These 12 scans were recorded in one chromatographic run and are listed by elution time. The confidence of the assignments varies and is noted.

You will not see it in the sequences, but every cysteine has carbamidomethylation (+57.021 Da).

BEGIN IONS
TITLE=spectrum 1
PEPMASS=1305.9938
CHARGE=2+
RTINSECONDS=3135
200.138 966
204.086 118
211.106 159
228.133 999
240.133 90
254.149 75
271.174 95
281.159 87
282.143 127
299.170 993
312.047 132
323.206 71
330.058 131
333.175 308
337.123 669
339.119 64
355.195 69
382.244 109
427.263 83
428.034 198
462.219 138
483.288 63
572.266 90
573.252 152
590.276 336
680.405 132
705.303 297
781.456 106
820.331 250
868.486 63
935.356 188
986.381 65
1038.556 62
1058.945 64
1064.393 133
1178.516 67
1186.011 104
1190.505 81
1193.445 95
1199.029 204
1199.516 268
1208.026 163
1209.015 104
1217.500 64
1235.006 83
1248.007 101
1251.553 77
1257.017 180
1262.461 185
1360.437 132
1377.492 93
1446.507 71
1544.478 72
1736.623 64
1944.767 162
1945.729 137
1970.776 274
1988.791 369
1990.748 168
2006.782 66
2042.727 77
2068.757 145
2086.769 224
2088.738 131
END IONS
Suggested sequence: NLAKPGVTSTS[+79.9663]DS[+79.9663]EEDDDQEGEK - 75%; or NLAKPGVTST[+79.9663]SDS[+79.9663]EEDDDQEGEK - 15%
Positional isomers that this scan does not fully resolve.
Matched peaks for the leading candidate:
200.138: a2
211.106: b2-NH3
228.133: b2
254.149: int. PGV
271.174: a3
281.159: b3-H2O
282.143: b3-NH3
299.170: b3
333.175: y3
355.195: int. PGVT
382.244: int. KPGV
427.263: b4
462.219: y4
572.266: y5-H2O
573.252: y5-NH3
590.276: y5
680.405: b7
705.303: y6
781.456: b8
820.331: y7
868.486: b9
935.356: y8
1038.556: b11-H3PO4
1064.393: y9
1193.445: y10
1251.553: b12
1257.017: precursor-H3PO4^2
1262.461: y11-H3PO4
1360.437: y11
1377.492: y12-H3PO4
1544.478: y13-H3PO4
2086.769: y19-H3PO4

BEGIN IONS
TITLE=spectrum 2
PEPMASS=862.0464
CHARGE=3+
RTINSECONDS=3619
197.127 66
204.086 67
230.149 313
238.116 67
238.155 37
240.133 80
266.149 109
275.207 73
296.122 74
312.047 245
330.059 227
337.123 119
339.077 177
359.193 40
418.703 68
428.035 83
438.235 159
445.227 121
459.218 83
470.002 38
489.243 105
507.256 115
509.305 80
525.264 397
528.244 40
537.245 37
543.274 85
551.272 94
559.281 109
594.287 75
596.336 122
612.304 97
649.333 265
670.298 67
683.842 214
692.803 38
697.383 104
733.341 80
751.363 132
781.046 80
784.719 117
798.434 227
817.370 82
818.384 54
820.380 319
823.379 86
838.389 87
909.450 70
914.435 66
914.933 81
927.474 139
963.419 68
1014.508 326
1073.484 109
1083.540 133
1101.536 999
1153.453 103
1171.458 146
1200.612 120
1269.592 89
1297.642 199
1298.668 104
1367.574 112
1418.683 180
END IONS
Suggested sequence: EPTKSPES[+79.9663]PSS[+79.9663]PVSSETTSSFKK - 75%; or EPTKS[+79.9663]PESPSS[+79.9663]PVSSETTSSFKK - 10%; or EPTKSPESPS[+79.9663]S[+79.9663]PVSSETTSSFKK - 10%
Positional isomers that this scan does not fully resolve.
Matched peaks for the leading candidate:
197.127: int. PV
230.149: int. TK
275.207: y2
438.235: b4-H2O
509.305: y4
525.264: b5-H2O
543.274: b5
551.272: y10^2
596.336: y5
649.333: y12^2
683.842: y13-H3PO4^2
697.383: y6
751.363: b7-H2O
798.434: y7
838.389: b8-H3PO4
927.474: y8
1014.508: y9
1101.536: y10
1200.612: y11

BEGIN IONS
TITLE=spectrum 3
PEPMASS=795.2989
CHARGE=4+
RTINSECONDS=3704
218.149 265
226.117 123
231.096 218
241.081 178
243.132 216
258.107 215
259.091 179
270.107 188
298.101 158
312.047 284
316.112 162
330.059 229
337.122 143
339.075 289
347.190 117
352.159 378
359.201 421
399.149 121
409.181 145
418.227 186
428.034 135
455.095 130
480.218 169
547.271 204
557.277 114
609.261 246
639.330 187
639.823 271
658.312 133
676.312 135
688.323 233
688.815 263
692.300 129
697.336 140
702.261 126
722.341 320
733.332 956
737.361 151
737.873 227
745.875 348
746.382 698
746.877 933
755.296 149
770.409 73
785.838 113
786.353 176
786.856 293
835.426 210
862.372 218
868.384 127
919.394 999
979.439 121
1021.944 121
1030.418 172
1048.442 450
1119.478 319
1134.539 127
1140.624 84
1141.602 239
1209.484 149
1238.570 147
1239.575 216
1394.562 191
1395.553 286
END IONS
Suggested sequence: EGSS[+79.9663]EKDEGEQEEEGETEAEGEGEEAEAK - 45%; or EGS[+79.9663]SEKDEGEQEEEGETEAEGEGEEAEAK - 40%
Positional isomers that this scan does not fully resolve.
Matched peaks for the leading candidate:
218.149: y2
258.107: int. AEG
298.101: int. EGE-H2O
316.112: int. EGE
347.190: y3
418.227: y4
547.271: y5
676.312: y6
733.332: y7
862.372: y8
919.394: y9
1030.418: y10-H2O
1048.442: y10
1119.478: y11

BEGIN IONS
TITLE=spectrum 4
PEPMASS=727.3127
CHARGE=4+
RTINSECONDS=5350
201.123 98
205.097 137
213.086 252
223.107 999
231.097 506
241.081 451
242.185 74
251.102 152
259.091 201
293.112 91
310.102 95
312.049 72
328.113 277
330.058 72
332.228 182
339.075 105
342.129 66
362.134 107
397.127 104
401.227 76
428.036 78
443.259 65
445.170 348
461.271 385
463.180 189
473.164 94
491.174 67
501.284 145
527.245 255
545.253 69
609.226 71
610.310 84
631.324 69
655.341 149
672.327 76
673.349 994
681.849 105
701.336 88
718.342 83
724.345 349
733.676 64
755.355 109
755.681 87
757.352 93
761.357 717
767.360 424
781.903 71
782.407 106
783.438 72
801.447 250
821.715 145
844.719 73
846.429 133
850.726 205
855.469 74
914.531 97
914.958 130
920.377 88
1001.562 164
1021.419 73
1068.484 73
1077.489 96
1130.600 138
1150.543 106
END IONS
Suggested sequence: EESYES[+79.9663]SGEHESLTMESLKPDEGKK - 45%; or EESYESS[+79.9663]GEHESLTMESLKPDEGKK - 40%; or EES[+79.9663]YESSGEHESLTMESLKPDEGKK - 15%
Positional isomers that this scan does not fully resolve.
Matched peaks for the leading candidate:
201.123: int. SL
213.086: int. PD
223.107: int. SY-CO
231.097: a2
241.081: b2-H2O
242.185: int. LK
251.102: int. SY
259.091: b2
293.112: int. YE
328.113: b3-H2O
332.228: y3
342.129: int. PDE
401.227: y7^2
443.259: y4-H2O
461.271: y4
491.174: b4-H2O
501.284: y9^2
527.245: int. PDEGK
610.310: y16^3
631.324: y11^2
655.341: y6-H2O
672.327: y18^3
673.349: y6
681.849: y12^2
701.336: y19^3
781.903: y14^2
782.407: y14^2 isotope
783.438: y7-H2O
801.447: y7
846.429: y15^2
914.531: y8
914.958: y16^2
1001.562: y9
1130.600: y10
1150.543: y21-H3PO4^2

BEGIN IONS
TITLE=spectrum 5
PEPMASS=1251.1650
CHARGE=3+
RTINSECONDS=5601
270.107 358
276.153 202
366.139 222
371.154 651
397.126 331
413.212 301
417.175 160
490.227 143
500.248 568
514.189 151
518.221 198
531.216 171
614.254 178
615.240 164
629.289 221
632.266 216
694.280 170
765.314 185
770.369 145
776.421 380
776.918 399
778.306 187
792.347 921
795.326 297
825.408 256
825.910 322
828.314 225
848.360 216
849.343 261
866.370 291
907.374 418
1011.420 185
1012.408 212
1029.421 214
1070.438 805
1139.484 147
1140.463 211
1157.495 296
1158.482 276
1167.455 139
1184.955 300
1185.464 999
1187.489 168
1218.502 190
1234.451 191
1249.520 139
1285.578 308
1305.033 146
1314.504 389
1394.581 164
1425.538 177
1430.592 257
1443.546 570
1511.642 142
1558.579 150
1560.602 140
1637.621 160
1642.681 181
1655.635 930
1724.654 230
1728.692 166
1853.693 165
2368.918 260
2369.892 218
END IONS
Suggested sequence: TPGDFNYAYQKPESTTES[+79.9663]PDEEDYDYESHEK - 95%
Matched peaks:
270.107: int. PGD
276.153: y2
371.154: b4
413.212: y3
417.175: int. PGDF
490.227: a5
500.248: y4
518.221: b5
531.216: int. PGDFN
614.254: b6-H2O
615.240: b6-NH3
629.289: y5
632.266: b6
694.280: int. PGDFNY
778.306: b7-NH3
792.347: y6
795.326: b7
828.314: y13^2
848.360: b8-H2O
849.343: b8-NH3
866.370: b8
907.374: y7
1011.420: b9-H2O
1012.408: b9-NH3
1029.421: b9
1070.438: y8
1139.484: b10-H2O
1140.463: b10-NH3
1157.495: b10
1167.455: y9-H2O
1184.955: y20-H3PO4^2
1185.464: y9
1218.502: precursor-H3PO4^3
1285.578: b11
1314.504: y10
1394.581: y23-H3PO4^2
1425.538: y11-H2O
1443.546: y11
1558.579: y12
1560.602: y25^2
1637.621: y13-H2O
1655.635: y13
1724.654: y14-H3PO4
1853.693: y15-H3PO4
2368.918: y20-H3PO4

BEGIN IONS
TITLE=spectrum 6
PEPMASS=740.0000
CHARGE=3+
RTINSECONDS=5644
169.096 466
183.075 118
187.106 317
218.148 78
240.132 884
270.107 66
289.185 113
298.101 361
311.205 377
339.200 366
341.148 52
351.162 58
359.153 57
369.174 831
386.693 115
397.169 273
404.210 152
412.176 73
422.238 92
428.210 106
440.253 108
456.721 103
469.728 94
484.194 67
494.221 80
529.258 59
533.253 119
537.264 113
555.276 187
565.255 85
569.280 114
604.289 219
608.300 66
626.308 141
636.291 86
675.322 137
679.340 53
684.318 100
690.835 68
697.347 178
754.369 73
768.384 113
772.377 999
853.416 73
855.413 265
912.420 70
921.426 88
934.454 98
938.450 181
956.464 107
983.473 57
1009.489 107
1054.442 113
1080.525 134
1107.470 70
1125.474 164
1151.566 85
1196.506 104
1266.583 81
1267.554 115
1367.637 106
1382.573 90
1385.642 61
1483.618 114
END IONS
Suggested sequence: [-17.0265]-QADVPAAVTDAAATT[+79.9663]PAAEDAAK - 98%
Matched peaks:
169.096: int. PA
183.075: b2
218.148: y2
240.132: int. PAA
270.107: a3
289.185: y3
298.101: b3
339.200: int. VPAA
359.153: int. TDAA
369.174: a4
386.693: y8^2
397.169: b4
404.210: y4
428.210: y9-H3PO4^2
494.221: b5
533.253: y5
537.264: a6
555.276: int. PAAVTD
565.255: b6
604.289: y6
608.300: a7
636.291: b7
675.322: y7
754.369: y8-H2O
772.377: y8
855.413: y9-H3PO4
956.464: y10-H3PO4
1054.442: y10
1107.470: y11-H2O
1125.474: y11
1196.506: y12
1267.554: y13
1382.573: y14
1385.642: y15-H3PO4
1483.618: y15

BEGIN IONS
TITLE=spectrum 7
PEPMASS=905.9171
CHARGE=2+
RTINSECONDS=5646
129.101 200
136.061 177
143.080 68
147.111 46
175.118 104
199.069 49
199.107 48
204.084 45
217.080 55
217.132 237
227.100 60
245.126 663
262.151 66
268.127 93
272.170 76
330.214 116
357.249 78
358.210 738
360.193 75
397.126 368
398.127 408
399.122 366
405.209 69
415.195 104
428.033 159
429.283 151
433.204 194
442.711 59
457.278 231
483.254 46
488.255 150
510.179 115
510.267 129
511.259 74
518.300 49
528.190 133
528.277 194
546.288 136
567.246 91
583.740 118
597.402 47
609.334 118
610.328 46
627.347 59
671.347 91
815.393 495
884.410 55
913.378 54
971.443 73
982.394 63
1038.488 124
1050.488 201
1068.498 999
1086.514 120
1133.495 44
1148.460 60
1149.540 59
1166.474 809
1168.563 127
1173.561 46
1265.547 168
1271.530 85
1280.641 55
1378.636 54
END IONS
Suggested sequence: STPFIVPSS[+79.9663]PTEQGQR - 90%
Matched peaks:
175.118: y1
268.127: b3-H2O
358.210: int. PFI
360.193: y3
405.209: a4
415.195: b4-H2O
433.204: b4
442.711: y8-H3PO4^2
457.278: int. PFIV
488.255: y4
528.277: b5-H2O
546.288: b5
583.740: y10^2
627.347: b6-H2O
815.393: y7
884.410: y8-H3PO4
971.443: y9-H3PO4
982.394: y8
1068.498: y10-H3PO4
1148.460: y10-H2O
1166.474: y10
1265.547: y11
1280.641: y12-H3PO4
1378.636: y12

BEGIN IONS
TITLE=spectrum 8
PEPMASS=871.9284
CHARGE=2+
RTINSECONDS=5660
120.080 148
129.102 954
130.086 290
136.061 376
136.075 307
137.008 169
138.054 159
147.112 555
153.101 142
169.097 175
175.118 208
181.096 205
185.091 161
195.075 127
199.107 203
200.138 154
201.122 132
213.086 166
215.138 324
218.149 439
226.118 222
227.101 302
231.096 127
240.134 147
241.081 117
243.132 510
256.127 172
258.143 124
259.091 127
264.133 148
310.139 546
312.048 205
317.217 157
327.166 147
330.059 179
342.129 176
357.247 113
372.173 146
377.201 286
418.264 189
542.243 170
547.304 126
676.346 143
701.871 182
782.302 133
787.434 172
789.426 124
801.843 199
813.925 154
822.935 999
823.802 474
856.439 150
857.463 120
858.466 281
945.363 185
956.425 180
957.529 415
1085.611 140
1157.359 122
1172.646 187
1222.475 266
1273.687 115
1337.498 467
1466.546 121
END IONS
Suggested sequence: LEETSKVS[+79.9663]IEETVAK - 99%
Matched peaks:
129.102: y1-H2O
130.086: y1-NH3
147.112: y1
200.138: y2-H2O
201.122: y2-NH3
213.086: int. ET-H2O
215.138: a2
218.149: y2
231.096: int. ET
241.081: int. EE-H2O
243.132: b2
259.091: int. EE
317.217: y3
372.173: b3
418.264: y4
542.243: b5-H2O
547.304: y5
676.346: y6
701.871: y13-H3PO4^2
789.426: y7
822.935: precursor-H3PO4^2
856.439: b8-H3PO4
956.425: y8
957.529: y9-H3PO4
1085.611: y10-H3PO4
1172.646: y11-H3PO4
1273.687: y12-H3PO4

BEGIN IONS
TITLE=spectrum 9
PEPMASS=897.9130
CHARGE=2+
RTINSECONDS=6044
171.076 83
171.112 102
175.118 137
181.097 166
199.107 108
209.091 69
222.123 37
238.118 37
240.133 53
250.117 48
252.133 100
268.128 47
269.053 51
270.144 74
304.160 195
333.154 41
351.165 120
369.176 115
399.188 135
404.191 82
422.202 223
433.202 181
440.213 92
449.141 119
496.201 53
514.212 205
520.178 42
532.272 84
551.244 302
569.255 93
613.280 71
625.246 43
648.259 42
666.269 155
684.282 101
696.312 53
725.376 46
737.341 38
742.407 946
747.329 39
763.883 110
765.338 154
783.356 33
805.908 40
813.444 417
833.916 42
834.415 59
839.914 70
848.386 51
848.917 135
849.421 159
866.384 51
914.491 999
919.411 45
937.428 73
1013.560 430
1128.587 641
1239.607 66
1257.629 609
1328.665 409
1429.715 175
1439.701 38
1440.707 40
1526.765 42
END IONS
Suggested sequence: ST[+79.9663]PTAEDVTAPLVEER - 70%; or S[+79.9663]TPTAEDVTAPLVEER - 30%
Positional isomers that this scan does not fully resolve.
Matched peaks for the leading candidate:
171.076: b2-H3PO4
171.112: int. PT-CO
175.118: y1
181.097: int. PT-H2O
199.107: int. PT
252.133: int. PTA-H2O
268.128: b3-H3PO4
269.053: b2
270.144: int. PTA
304.160: y2
369.176: b4-H3PO4
399.188: int. PTAE
433.202: y3
440.213: b5-H3PO4
449.141: b4-H2O
514.212: int. PTAED
520.178: b5-H2O
532.272: y4
569.255: b6-H3PO4
613.280: int. PTAEDV
684.282: b7-H3PO4
725.376: y6-NH3
742.407: y6
763.883: y14^2
783.356: b8-H3PO4
813.444: y7
848.917: precursor-H3PO4^2
849.421: precursor-H3PO4^2 isotope
914.491: y8
1013.560: y9
1128.587: y10
1239.607: y11-H2O
1257.629: y11
1328.665: y12
1429.715: y13
1526.765: y14

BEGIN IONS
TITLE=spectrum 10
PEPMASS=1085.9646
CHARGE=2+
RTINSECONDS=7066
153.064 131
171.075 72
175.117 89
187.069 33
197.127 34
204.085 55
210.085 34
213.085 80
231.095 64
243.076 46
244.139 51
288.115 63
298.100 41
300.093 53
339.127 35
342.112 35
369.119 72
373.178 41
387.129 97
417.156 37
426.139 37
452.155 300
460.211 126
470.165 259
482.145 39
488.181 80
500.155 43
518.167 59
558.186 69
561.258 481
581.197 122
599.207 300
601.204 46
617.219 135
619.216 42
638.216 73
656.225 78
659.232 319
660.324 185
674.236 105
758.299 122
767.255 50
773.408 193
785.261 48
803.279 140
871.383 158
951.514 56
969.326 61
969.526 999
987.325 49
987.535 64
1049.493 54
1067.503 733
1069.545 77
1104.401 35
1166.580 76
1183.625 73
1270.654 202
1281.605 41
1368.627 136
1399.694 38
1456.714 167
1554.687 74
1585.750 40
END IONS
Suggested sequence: [-17.0265]-QMGSTEGESDVPVLVTSES[+79.9663]R - 99%
Matched peaks:
175.117: y1
187.069: int. EG
197.127: int. VP
213.085: int. TE-H2O
231.095: int. TE
243.076: b2
244.139: y2-H3PO4
288.115: int. TEG
342.112: y2
369.119: b4-H2O
373.178: y3-H3PO4
387.129: b4
417.156: int. TEGE
460.211: y4-H3PO4
470.165: b5-H2O
558.186: y4
561.258: y5-H3PO4
599.207: b6-H2O
617.219: b6
656.225: b7-H2O
659.232: y5
660.324: y6-H3PO4
674.236: b7
758.299: y6
773.408: y7-H3PO4
803.279: b8
871.383: y7
969.526: y9-H3PO4
987.325: b10-H2O
1049.493: y9-H2O
1067.503: y9
1104.401: b11
1166.580: y10
1183.625: y11-H3PO4
1270.654: y12-H3PO4
1281.605: y11
1368.627: y12
1399.694: y13-H3PO4
1456.714: y14-H3PO4
1554.687: y14
1585.750: y15-H3PO4

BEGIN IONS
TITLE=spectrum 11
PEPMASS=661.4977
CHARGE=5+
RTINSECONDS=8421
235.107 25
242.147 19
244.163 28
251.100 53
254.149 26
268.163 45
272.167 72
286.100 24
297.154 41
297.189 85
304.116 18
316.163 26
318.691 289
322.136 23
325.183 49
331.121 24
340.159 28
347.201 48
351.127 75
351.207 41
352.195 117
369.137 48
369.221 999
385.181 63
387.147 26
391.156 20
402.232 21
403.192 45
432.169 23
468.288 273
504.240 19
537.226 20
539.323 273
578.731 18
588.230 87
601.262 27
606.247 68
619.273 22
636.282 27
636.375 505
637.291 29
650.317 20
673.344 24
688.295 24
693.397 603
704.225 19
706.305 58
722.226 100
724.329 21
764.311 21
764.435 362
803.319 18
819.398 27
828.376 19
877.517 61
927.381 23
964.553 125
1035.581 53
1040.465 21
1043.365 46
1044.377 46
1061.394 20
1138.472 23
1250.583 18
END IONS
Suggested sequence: ETSS[+79.9663]PAS[+79.9663]PQNLQSDTPAFSYASLAGPAVPPR - 35%; or ETSS[+79.9663]PASPQNLQSDT[+79.9663]PAFSYASLAGPAVPPR - 10%; or ETS[+79.9663]SPAS[+79.9663]PQNLQSDTPAFSYASLAGPAVPPR - 10%; or ETSS[+79.9663]PASPQNLQS[+79.9663]DTPAFSYASLAGPAVPPR - 5%
Positional isomers that this scan does not fully resolve.
Matched peaks for the leading candidate:
235.107: int. FS
242.147: int. LQ
251.100: int. SY
268.163: int. PAV
272.167: y2
297.154: int. AGPA
316.163: int. PAF
318.691: y6^2
322.136: int. SYA
325.183: int. GPAV
331.121: int. QSD
340.159: int. PQN
347.201: y7^2
351.207: y3-H2O
352.195: y3-NH3
369.221: y3
387.147: b4-H3PO4
403.192: int. PAFS
432.169: int. QSDT
468.288: y4
539.323: y5
636.375: y6
637.291: int. PAFSYA
693.397: y7
722.226: b7-H3PO4
764.435: y8
877.517: y9
964.553: y10
1035.581: y11

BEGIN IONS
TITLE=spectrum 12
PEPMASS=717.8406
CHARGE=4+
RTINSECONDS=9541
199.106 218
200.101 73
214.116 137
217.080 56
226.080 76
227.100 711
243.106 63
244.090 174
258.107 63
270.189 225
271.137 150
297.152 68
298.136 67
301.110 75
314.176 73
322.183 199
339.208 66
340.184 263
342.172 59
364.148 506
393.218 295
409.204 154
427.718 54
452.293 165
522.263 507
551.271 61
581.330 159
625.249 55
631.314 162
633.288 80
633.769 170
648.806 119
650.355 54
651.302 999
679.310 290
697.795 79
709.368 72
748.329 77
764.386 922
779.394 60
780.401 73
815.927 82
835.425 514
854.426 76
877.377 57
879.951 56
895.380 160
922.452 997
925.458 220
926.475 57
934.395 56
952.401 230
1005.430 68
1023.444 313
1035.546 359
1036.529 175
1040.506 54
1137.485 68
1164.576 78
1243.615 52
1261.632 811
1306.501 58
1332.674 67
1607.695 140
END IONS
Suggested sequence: RLS[+79.9663]LESEGANEGAAAAPELSALEEAFR - 99%
Matched peaks:
199.106: int. PE-CO
200.101: int. GAA
214.116: int. AAA
217.080: int. ES
226.080: int. NE-H2O
227.100: int. PE
243.106: int. GAN
244.090: int. NE
258.107: int. EGA
270.189: b2
271.137: int. GAAA
298.136: int. APE
301.110: int. NEG
322.183: y2
339.208: b3-H3PO4
340.184: int. PEL
393.218: y3
409.204: y7-H2O^2
427.718: b8-H3PO4^2
452.293: b4-H3PO4
522.263: y4
581.330: b5-H3PO4
625.249: b11-NH3^2
631.314: y11^2
633.288: y5-H2O
633.769: b11^2
648.806: b13-H3PO4^2
651.302: y5
679.310: b5
697.795: b13^2
748.329: b6-H2O
764.386: y6
835.425: y7
854.426: b8-H3PO4
877.377: b7-H2O
895.380: b7
922.452: y8
925.458: b9-H3PO4
934.395: b8-H2O
952.401: b8
1005.430: b9-H2O
1023.444: b9
1035.546: y9
1137.485: b10
1164.576: y10
1243.615: y11-H2O
1261.632: y11
1306.501: b12-NH3
1332.674: y12
1607.695: b16

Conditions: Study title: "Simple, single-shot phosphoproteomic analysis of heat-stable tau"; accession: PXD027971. Species listed for the study: Macaca mulatta and Rattus norvegicus. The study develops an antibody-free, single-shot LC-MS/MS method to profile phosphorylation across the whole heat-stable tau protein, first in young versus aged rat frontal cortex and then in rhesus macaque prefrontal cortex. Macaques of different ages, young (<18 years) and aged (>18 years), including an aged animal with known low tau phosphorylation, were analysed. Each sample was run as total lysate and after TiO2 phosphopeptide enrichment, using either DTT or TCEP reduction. The protease used was trypsin. Data acquired on Q Exactive.